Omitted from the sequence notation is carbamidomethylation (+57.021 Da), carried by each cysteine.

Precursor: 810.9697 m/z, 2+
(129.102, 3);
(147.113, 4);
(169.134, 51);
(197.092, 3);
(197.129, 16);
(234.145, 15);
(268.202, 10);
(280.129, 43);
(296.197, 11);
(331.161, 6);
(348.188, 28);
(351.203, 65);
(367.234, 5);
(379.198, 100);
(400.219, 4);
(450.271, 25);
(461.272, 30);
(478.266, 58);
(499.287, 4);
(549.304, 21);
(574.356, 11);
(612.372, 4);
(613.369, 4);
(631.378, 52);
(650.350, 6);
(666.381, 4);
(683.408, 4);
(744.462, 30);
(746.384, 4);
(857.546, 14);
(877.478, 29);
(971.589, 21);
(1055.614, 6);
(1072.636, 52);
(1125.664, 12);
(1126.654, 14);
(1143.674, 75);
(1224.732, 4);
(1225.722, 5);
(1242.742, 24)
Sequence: (pyro)-QAPVVATNLLGLLNSK
Match probability: 99%
Mods: cyclisation to pyroglutamate on the N-terminus | Molecular formula: C73H125N19O22 | Theoretical neutral mass: 1619.9247 Da | Mass error: +0.1 ppm | Matched intensity: 97% | Cleavages seen: 13 of 15 | Measured neutral mass: 1619.925 Da | Residues whose order the peaks leave open: Q1-P3
Labelled peaks: 147.113 -> y1 | 234.145 -> y2 | 348.188 -> y3 | 461.272 -> y4 | 574.356 -> y5 | 631.378 -> y6 | 744.462 -> y7 | 857.546 -> y8 | 971.589 -> y9 | 1072.636 -> y10 | 1143.674 -> y11 | 1242.742 -> y12 | 280.129 -> b3 | 379.198 -> b4 | 478.266 -> b5 | 549.304 -> b6 | 650.350 -> b7 | 877.478 -> b9 | 129.102 -> y1-H2O | 331.161 -> y3-NH3 | 613.369 -> y6-H2O | 1055.614 -> y10-NH3 | 1125.664 -> y11-H2O | 1126.654 -> y11-NH3 | 1224.732 -> y12-H2O | 1225.722 -> y12-NH3 | 746.384 -> b8-H2O | 351.203 -> a4 | 450.271 -> a5 | 169.134 -> internal PV-CO | 197.129 -> internal PV | 296.197 -> internal PVV | 367.234 -> internal APVV | 400.219 -> internal ATNL

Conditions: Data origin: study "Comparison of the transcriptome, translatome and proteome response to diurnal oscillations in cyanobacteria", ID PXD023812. Sample organism: Synechocystis sp. PCC 6803 substr. GT-I. Sample conditions: strain: PCC 6803 substrain GT-I; material: cells; medium: BG-11; setting: turbidostat photobioreactor, artificial day-night light regime, 7% CO2. The peptides result from digestion with trypsin. Measured on Q Exactive HF (HCD).